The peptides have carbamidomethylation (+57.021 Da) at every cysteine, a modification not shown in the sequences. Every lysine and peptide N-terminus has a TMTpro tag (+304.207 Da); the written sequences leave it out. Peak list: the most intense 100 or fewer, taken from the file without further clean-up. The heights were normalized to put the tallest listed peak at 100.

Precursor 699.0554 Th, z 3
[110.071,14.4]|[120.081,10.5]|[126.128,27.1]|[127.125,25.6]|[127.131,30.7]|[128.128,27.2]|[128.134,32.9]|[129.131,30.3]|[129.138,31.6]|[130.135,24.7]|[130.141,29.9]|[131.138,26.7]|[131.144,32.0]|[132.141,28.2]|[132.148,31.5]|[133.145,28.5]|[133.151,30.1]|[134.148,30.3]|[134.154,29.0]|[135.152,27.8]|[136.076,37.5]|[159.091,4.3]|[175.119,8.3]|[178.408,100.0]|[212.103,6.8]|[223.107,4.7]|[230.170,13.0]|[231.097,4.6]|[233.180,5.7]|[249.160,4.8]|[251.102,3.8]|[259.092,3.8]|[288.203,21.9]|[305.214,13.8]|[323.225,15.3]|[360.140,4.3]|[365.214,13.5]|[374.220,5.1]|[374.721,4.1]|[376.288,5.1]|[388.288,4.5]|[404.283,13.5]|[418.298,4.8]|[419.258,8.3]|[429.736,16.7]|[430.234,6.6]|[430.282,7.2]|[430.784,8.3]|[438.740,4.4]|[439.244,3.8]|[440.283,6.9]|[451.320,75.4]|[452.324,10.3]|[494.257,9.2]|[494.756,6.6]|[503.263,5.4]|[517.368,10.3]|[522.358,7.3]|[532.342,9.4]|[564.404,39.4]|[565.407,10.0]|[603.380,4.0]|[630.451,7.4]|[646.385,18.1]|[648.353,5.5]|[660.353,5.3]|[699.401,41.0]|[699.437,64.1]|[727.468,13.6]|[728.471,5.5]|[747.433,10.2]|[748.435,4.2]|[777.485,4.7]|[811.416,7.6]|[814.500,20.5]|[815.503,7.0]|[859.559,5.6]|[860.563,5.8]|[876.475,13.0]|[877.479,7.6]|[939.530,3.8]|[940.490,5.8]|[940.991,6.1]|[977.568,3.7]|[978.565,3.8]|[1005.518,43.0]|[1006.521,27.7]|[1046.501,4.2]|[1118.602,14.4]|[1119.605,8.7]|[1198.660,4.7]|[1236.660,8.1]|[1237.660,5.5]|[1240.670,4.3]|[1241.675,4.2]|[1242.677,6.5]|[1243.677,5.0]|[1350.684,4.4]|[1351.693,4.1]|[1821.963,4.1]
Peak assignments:
126.128 tag reporter
127.125 tag reporter
127.131 tag reporter
128.128 tag reporter
128.134 tag reporter
129.131 tag reporter
129.138 tag reporter
130.135 tag reporter
130.141 tag reporter
131.138 tag reporter
131.144 tag reporter
132.141 tag reporter
132.148 tag reporter
133.145 tag reporter
133.151 tag reporter
134.148 tag reporter
134.154 tag reporter
135.152 tag reporter
136.076 immonium Y
305.214 tag ion
360.140 internal TEE
419.258 b1
451.320 y1
452.324 y1 13C
532.342 b2
564.404 y2
565.407 y2 13C
646.385 b3
727.468 y3
728.471 y3 13C
747.433 b4
748.435 b4 13C
814.500 y4
815.503 y4 13C
876.475 b5
877.479 b5 13C
977.568 y5
978.565 y5 13C
1005.518 b6
1006.521 b6 13C
1118.602 b7
1119.605 b7 13C
1350.684 b9-18
1351.693 b9-18 13C
Match: NINTEELYSYLK (0.99)
Modified residues: only the fixed ones; Formula: C83[13C]14H153N17[15N]4O29; Monoisotopic mass: 2094.1494 Da; Error: -2.4 ppm; Protein: Actin-related protein 10 (ACTR10, Q9NZ32); Organism: Homo sapiens; Measured neutral mass: 2094.144 Da; Termini: one end was not made by the enzyme

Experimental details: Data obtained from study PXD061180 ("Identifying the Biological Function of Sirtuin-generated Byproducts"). This one is from Homo sapiens. The study asks whether O-acetyl-ADP-ribose, a byproduct of sirtuin deacetylation, and related metabolites bind proteins. HCT116 cell lysates were treated with water or each metabolite, heated over a temperature gradient, and the soluble proteome was quantified in one TMTpro multiplex using a proteome integral solubility (PISA) assay. The runs are basic reversed-phase fractions of that single multiplex. Recorded for this sample: strain: HCT116; material: cell lysate; extract: soluble fraction after 48-58 °C heat gradient; multiplexed treatments: water control, O-acetyl-ADP-ribose, ADP-ribose, nicotinamide, NAD, AMP (1 mM each). Enzyme: trypsin. Spectra were recorded on Orbitrap Fusion Lumos using HCD fragmentation.